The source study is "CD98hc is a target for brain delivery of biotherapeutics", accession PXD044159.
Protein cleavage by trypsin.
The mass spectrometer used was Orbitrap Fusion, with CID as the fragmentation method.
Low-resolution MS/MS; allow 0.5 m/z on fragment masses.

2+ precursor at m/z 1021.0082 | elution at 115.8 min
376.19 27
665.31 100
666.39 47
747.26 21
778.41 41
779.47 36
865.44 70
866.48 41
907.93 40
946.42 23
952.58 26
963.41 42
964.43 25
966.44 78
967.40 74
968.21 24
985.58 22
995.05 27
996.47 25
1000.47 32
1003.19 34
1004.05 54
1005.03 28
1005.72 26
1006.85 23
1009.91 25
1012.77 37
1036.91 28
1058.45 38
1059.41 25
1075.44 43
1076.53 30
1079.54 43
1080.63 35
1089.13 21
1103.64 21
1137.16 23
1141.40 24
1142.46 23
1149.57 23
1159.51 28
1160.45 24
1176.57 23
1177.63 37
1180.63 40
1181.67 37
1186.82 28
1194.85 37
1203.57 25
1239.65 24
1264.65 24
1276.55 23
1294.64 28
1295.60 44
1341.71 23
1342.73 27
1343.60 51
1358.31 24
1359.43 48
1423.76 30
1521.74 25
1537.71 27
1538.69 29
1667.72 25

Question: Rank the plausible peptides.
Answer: NLFEDQNTLTSIC(cam)EK(tmt)
Assignment confidence: very strong

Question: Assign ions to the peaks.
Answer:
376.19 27 y1
665.31 100 y3
666.39 47 y3 13C
747.26 21 b6
778.41 41 y4
779.47 36 ?
865.44 70 y5
866.48 41 y5 13C
907.93 40 y13²⁺
946.42 23 ?
952.58 26 ?
963.41 42 ?
964.43 25 ?
966.44 78 y6
967.40 74 ?
968.21 24 ?
985.58 22 ?
995.05 27 ?
996.47 25 ?
1000.47 32 ?
1003.19 34 ?
1004.05 54 ?
1005.03 28 ?
1005.72 26 ?
1006.85 23 ?
1009.91 25 ?
1012.77 37 p-NH3²⁺
1036.91 28 ?
1058.45 38 b9-NH3
1059.41 25 b9-NH3 13C
1075.44 43 b9
1076.53 30 b9 13C
1079.54 43 y7
1080.63 35 y7 13C
1089.13 21 ?
1103.64 21 ?
1137.16 23 ?
1141.40 24 ?
1142.46 23 ?
1149.57 23 ?
1159.51 28 b10-NH3
1160.45 24 b10-NH3 13C
1176.57 23 b10
1177.63 37 ?
1180.63 40 y8
1181.67 37 y8 13C
1186.82 28 ?
1194.85 37 ?
1203.57 25 ?
1239.65 24 ?
1264.65 24 ?
1276.55 23 y9-H2O
1294.64 28 y9
1295.60 44 ?
1341.71 23 ?
1342.73 27 ?
1343.60 51 ?
1358.31 24 ?
1359.43 48 ?
1423.76 30 ?
1521.74 25 ?
1537.71 27 y11
1538.69 29 y11 13C
1667.72 25 ?

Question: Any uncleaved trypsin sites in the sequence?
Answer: Zero.